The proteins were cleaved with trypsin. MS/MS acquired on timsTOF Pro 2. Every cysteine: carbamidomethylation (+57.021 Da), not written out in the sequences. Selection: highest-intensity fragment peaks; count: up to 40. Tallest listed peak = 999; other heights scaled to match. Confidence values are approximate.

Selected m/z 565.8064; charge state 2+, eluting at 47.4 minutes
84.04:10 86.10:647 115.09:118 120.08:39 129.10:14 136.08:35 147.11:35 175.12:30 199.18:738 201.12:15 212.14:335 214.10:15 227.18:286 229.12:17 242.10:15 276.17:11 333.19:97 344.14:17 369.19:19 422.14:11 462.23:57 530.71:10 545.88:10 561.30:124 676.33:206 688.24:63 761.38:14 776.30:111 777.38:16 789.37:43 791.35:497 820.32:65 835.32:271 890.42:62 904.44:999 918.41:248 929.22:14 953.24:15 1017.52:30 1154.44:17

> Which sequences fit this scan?
LIIDDVEGTR
Chance of being right: 99%

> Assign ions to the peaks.
904.44 is y8, 199.18 is a2, 86.10 is imm(L/I), 791.35 is y7, 227.18 is b2, 676.33 is y6, 561.30 is y5, 333.19 is y3, 462.23 is y4, 1017.52 is y9, 175.12 is y1, 229.12 is internal ID, 344.14 is internal IDD, 201.12 is internal ID-28, 276.17 is y2, 84.04 is imm(E-18)